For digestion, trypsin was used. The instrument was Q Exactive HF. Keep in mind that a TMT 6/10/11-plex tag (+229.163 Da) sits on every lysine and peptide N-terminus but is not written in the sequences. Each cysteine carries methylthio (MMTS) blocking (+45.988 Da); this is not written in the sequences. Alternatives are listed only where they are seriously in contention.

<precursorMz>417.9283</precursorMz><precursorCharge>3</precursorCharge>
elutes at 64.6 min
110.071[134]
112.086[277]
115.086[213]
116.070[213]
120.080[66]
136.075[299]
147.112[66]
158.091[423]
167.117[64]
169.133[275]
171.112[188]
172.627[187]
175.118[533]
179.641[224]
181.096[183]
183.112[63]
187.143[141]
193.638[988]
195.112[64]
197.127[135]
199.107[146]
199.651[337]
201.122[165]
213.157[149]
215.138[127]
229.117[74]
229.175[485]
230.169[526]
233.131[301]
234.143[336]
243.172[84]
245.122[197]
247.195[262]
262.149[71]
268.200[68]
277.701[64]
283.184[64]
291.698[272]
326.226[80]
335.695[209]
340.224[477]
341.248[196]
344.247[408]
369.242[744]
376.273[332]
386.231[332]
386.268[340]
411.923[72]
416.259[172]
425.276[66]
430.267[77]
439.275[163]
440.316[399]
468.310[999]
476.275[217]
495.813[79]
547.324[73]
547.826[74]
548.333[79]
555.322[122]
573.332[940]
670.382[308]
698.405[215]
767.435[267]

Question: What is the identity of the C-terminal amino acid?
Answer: Arginine, symbol R.

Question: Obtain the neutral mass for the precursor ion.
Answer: A neutral mass of 1250.763 Da follows from (m/z − 1.00728) × 3.

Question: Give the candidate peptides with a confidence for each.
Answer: RVPPPTLSR
Conf.: firm
Alternative assignments: none close

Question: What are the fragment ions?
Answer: 112.086 Imm-R-NH3; 158.091 y1-NH3; 167.117 internal PP-CO; 169.133 internal VP-CO; 171.112 internal PT-CO; 175.118 y1; 181.096 internal PT-H2O; 183.112 internal LS-H2O; 187.143 internal TL-CO; 193.638 b1 2+; 195.112 internal PP; 197.127 internal VP; 199.107 internal PT; 201.122 internal LS; 215.138 internal TL; 230.169 whole tag; 243.172 b2 2+; 245.122 y2-NH3; 262.149 y2; 283.184 b3-NH3 2+; 291.698 b3 2+; 335.695 y6 2+; 340.224 b4 2+; 386.268 b1; 411.923 prec-H2O 3+; 430.267 b6-H2O 2+; 439.275 b6 2+; 468.310 b2-NH3; 476.275 y4; 495.813 b7 2+; 555.322 y5-H2O; 573.332 y5; 670.382 y6; 767.435 y7

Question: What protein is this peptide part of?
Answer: Eukaryotic translation initiation factor 3 subunit A (Eif3a, Q1JU68, Rattus norvegicus), residues 1303 to 1311 (shared; other genes: 1).

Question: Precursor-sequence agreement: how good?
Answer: Since the calculated m/z is 417.9293, the error works out to -2.5 ppm.

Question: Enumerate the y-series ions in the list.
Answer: y1, y2, y4, y5, y6 and y7.